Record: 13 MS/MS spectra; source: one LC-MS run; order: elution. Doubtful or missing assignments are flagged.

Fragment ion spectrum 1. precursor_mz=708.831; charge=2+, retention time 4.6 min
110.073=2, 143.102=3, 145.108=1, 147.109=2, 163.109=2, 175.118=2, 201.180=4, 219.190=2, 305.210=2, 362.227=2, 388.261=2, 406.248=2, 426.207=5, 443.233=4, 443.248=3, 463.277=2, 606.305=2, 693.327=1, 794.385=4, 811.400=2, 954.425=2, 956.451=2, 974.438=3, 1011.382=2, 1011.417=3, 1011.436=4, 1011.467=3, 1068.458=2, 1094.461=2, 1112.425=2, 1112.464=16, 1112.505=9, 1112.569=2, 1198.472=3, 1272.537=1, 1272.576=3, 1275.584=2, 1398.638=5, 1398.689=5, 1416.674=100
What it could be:
1. [+304.2054]-TGC[+57.0215]TSYPGNR (prob. 0.99)
Modifications: an iTRAQ 8-plex tag on the N-terminus and carbamidomethylation on C3
Elemental formula: C51[13C]7H93N18[15N]O20S
Bonds covered: 7 of 9
Peak annotations: 175.118 [y1] | 305.210 [cleaved tag] | 426.207 [y4-NH3] | 443.233 [y4] | 463.277 [b2] | 606.305 [y5] | 693.327 [y6] | 794.385 [y7] | 811.400 [b5] | 954.425 [y8] | 956.451 [b6-H2O] | 974.438 [b6] | 1011.436 [y9]

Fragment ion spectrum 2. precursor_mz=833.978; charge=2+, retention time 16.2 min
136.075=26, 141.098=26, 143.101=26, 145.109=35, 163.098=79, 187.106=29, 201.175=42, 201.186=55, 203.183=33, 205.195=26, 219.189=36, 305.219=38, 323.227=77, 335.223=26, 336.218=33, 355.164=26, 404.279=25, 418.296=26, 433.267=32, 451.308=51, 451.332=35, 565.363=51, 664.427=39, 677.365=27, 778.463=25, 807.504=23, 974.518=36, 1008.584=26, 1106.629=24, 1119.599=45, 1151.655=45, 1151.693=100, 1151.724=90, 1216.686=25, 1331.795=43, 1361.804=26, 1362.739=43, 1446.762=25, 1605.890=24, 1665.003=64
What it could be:
1. [+304.2054]-QQALDNLEK[+304.2054] (prob. 0.90)
Modifications: an iTRAQ 8-plex tag on the N-terminus and an iTRAQ 8-plex tag on K9
Elemental formula: C58[13C]14H123N19[15N]2O23
Bonds covered: 4 of 8
Peak annotations: 433.267 [b1] | 807.504 [y4] | 974.518 [b6] | 1106.629 [y7] | 1216.686 [y8-H2O]

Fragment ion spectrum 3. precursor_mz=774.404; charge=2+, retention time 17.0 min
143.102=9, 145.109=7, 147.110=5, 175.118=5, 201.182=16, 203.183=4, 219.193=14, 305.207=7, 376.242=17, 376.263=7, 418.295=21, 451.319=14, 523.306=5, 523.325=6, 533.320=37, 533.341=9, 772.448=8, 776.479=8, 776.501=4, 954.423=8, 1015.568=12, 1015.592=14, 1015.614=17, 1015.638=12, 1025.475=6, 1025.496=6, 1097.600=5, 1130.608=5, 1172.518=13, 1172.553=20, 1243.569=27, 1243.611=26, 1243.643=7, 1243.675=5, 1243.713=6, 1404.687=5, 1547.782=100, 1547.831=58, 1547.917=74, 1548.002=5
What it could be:
1. [+304.2054]-AFATGGYAAMQR (prob. 0.90)
Modifications: an iTRAQ 8-plex tag on the N-terminus
Elemental formula: C61[13C]7H106N19[15N]O19S
Bonds covered: 3 of 11
Peak annotations: 175.118 [y1] | 523.325 [b2] | 1025.475 [y10] | 1172.553 [y11]

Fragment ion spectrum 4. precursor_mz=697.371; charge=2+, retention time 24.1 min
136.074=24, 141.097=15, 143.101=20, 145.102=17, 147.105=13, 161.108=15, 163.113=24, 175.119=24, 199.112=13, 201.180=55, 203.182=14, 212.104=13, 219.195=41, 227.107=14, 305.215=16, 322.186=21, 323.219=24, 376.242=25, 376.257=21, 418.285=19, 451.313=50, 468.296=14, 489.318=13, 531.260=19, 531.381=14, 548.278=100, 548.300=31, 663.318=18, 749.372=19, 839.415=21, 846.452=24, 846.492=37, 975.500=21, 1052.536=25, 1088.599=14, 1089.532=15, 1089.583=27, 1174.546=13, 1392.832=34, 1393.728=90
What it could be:
1. [+304.2054]-ALLEDPEFR (prob. 0.99)
Modifications: an iTRAQ 8-plex tag on the N-terminus
Elemental formula: C56[13C]7H100N15[15N]O19
Bonds covered: 5 of 8
Peak annotations: 175.119 [y1] | 305.215 [cleaved tag] | 322.186 [y2] | 376.257 [b1] | 531.260 [y4-NH3] | 548.278 [y4] | 663.318 [y5] | 846.492 [b5]

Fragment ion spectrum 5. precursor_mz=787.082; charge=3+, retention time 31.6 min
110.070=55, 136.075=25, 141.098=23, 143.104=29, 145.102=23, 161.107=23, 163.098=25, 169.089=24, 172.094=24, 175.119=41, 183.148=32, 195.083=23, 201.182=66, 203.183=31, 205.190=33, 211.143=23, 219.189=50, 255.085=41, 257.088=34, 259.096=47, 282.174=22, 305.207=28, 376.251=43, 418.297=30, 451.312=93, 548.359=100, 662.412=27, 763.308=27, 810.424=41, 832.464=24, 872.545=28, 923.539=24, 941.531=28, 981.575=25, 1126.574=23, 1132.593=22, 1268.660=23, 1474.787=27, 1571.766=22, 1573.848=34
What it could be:
1. [+304.2054]-AYTTSIANTATQLQESSIR (prob. 0.90)
Modifications: an iTRAQ 8-plex tag on the N-terminus
Elemental formula: C93[13C]7H167N28[15N]O36
Bonds covered: 5 of 18
Peak annotations: 136.075 [imm Y] | 175.119 [y1] | 376.251 [b1] | 810.424 [b5-H2O] | 832.464 [y7] | 941.531 [b6] | 1132.593 [y10]

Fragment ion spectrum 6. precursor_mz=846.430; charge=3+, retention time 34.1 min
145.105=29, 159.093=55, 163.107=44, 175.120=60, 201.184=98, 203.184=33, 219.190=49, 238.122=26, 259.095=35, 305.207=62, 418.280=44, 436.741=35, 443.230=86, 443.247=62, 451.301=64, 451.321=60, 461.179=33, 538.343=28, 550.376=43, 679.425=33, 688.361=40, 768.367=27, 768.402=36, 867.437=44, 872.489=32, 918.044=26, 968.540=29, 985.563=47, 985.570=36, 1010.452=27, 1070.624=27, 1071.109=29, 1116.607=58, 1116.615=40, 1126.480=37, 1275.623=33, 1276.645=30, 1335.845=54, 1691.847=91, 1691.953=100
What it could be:
1. [+304.2054]-NRAPEIMPSINSFFADPNRG (prob. 0.90)
Modifications: an iTRAQ 8-plex tag on the N-terminus
Elemental formula: C104[13C]7H173N32[15N]O33S
Bonds covered: 5 of 19
Peak annotations: 436.741 [b5 2+] | 443.230 [y4] | 872.489 [b5] | 968.540 [b6-NH3] | 985.570 [b6] | 1010.452 [y9] | 1116.615 [b7]

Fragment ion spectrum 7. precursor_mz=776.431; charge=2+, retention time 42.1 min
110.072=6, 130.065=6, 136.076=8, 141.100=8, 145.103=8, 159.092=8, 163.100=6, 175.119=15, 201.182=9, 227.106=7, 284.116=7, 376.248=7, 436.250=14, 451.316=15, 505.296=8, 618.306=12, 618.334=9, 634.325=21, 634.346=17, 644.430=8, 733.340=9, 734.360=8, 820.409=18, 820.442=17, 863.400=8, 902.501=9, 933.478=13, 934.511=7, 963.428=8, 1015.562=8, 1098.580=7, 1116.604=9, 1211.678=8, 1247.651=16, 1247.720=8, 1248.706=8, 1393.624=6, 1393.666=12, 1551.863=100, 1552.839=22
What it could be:
1. [+304.2054]-MTLEEALTLAR (prob. 0.90)
Modifications: an iTRAQ 8-plex tag on the N-terminus
Elemental formula: C60[13C]7H118N17[15N]O21S
Bonds covered: 4 of 10
Peak annotations: 175.119 [y1] | 436.250 [b1] | 902.501 [y8] | 1015.562 [y9] | 1116.604 [y10] | 1551.863 [parent]

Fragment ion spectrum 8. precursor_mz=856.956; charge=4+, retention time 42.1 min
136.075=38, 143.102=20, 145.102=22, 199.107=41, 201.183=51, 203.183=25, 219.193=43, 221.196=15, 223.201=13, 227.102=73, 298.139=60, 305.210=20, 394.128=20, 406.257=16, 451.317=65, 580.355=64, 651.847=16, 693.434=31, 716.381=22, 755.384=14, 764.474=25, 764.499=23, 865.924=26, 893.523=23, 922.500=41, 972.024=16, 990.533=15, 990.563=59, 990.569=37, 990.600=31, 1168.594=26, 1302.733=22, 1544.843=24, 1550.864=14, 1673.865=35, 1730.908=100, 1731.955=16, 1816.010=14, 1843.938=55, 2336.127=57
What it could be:
1. [+304.2054]-TGYEK[+304.2054]DELEGIVYDDVPEALEK[+304.2054] (prob. 0.99)
Modifications: an iTRAQ 8-plex tag on the N-terminus, an iTRAQ 8-plex tag on K5 and an iTRAQ 8-plex tag on K22
Elemental formula: C132[13C]21H242N33[15N]3O51
Bonds covered: 16 of 21
Peak annotations: 136.075 [imm Y] | 199.107 [internal PE-CO] | 227.102 [internal PE] | 298.139 [internal PEA] | 305.210 [cleaved tag] | 406.257 [b1] | 451.317 [y1] | 580.355 [y2] | 651.847 [y9-NH3 2+] | 693.434 [y3] | 716.381 [b7 2+] | 755.384 [b4] | 764.474 [y4] | 893.523 [y5] | 922.500 [b11 2+] | 972.024 [b12 2+] | 990.569 [y6] | 1168.594 [b15 2+] | 1302.733 [b6] | 1544.843 [b8] | 1673.865 [b9] | 1730.908 [b10]

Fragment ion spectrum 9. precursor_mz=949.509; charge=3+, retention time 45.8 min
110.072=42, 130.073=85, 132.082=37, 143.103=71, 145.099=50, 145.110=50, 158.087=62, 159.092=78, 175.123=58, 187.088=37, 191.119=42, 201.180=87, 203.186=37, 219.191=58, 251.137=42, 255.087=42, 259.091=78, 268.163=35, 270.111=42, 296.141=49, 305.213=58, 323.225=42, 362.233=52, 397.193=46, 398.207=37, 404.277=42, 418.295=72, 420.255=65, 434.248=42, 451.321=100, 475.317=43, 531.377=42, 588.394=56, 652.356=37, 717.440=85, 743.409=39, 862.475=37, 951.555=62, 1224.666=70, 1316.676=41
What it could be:
1. [+304.2054]-GLLEYAWSHAVISDEQYEK[+304.2054] (prob. 0.90)
Modifications: an iTRAQ 8-plex tag on the N-terminus and an iTRAQ 8-plex tag on K19
Elemental formula: C116[13C]14H196N30[15N]2O39
Bonds covered: 8 of 18
Peak annotations: 110.072 [imm H] | 159.092 [imm W] | 305.213 [cleaved tag] | 362.233 [b1] | 451.321 [y1] | 475.317 [b2] | 588.394 [b3] | 717.440 [b4] | 743.409 [y3] | 951.555 [b6] | 1224.666 [b8]

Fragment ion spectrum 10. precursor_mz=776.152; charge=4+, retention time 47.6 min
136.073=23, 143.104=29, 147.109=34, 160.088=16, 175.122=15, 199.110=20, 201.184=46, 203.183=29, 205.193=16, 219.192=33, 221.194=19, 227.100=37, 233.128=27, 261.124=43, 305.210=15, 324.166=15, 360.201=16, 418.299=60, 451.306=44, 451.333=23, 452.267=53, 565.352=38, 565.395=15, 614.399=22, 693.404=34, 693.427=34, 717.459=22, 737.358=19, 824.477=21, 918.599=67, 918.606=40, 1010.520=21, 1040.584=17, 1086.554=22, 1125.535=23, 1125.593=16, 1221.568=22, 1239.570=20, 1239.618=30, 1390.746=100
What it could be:
1. [+304.2054]-FLQMADDNPYVIPEMDPTLRK[+304.2054] (prob. 0.90)
Modifications: an iTRAQ 8-plex tag on the N-terminus and an iTRAQ 8-plex tag on K21
Elemental formula: C125[13C]14H221N33[15N]2O40S2
Bonds covered: 7 of 20
Peak annotations: 136.073 [imm Y] | 693.427 [b3] | 824.477 [b4] | 918.606 [y5] | 1010.520 [b6] | 1125.535 [b7] | 1221.568 [b8-H2O] | 1239.618 [b8] | 1390.746 [y9]

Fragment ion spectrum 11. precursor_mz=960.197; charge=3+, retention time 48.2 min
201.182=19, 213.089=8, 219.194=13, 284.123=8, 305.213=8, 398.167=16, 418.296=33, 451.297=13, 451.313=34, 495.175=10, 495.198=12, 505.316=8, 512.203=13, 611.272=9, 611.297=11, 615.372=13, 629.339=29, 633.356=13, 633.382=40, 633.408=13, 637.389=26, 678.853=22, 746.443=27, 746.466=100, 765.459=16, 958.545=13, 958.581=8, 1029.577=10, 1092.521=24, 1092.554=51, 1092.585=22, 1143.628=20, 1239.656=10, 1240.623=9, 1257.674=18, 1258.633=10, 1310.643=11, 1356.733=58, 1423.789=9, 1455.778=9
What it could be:
1. [+304.2054]-LSQLPDANNVVIAFPDDGAWK[+304.2054] (prob. 0.99)
Modifications: an iTRAQ 8-plex tag on the N-terminus and an iTRAQ 8-plex tag on K21
Elemental formula: C117[13C]14H204N32[15N]2O38
Bonds covered: 15 of 20
Peak annotations: 284.123 [internal PDA] | 305.213 [cleaved tag] | 398.167 [internal PDAN] | 418.296 [b1] | 451.313 [y1] | 505.316 [b2] | 512.203 [internal PDANN] | 611.272 [internal PDANNV] | 615.372 [b3-H2O] | 633.382 [b3] | 637.389 [y2] | 746.466 [b4] | 765.459 [y4] | 958.545 [b6] | 1029.577 [b7] | 1092.554 [y7] | 1143.628 [b8] | 1239.656 [b9-H2O] | 1240.623 [b9-NH3] | 1257.674 [b9] | 1310.643 [y9] | 1356.733 [b10] | 1455.778 [b11]

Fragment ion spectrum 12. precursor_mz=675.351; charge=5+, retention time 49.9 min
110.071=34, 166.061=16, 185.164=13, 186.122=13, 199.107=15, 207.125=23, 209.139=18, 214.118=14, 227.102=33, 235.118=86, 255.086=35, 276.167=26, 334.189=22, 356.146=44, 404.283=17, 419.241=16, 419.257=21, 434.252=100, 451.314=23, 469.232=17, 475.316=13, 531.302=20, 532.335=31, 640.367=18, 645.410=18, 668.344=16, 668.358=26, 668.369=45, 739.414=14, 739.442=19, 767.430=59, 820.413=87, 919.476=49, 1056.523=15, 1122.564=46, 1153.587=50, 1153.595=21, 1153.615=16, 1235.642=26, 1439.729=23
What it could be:
1. [+304.2054]-EPHVPEELFGLENVVLLPHVGSATVETR (prob. 0.90)
Modifications: an iTRAQ 8-plex tag on the N-terminus
Elemental formula: C145[13C]7H242N39[15N]O46
Bonds covered: 12 of 27
Peak annotations: 110.071 [imm H] | 186.122 [internal NV-CO] | 199.107 [internal PE-CO] | 214.118 [internal NV] | 227.102 [internal PE] | 235.118 [internal PH] | 276.167 [y2] | 434.252 [b1] | 531.302 [b2] | 640.367 [a3] | 668.369 [b3] | 767.430 [b4] | 820.413 [y8] | 919.476 [y9] | 1056.523 [y10] | 1122.564 [b7] | 1153.595 [y11] | 1235.642 [b8] | 1439.729 [b10]

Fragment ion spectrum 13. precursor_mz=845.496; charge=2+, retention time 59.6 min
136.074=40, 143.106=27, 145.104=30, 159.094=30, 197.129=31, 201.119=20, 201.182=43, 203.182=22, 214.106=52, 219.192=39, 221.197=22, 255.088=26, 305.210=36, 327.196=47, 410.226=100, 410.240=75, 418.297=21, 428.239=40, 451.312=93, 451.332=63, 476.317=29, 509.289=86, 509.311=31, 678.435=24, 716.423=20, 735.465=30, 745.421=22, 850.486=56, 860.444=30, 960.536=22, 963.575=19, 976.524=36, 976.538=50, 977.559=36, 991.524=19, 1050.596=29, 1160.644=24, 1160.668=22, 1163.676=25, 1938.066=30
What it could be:
1. [+304.2054]-LPDPSTPNLK[+304.2054] (prob. 0.70)
2. another sequence or form (prob. 0.30)
Peak annotations: 305.210 [cleaved tag] | 418.297 [b1] | 451.312 [y1] | 678.435 [y3] | 963.575 [y6]

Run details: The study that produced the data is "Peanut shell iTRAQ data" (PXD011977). The sample analysed here came from Arachis hypogaea. Sample conditions: run type: fraction series; material: shell; extract: high-pH reversed-phase peptide fraction; itraq channels: mixed treatment conditions. The proteins underwent trypsin digestion. Measurements were performed with TripleTOF 5600 as the instrument.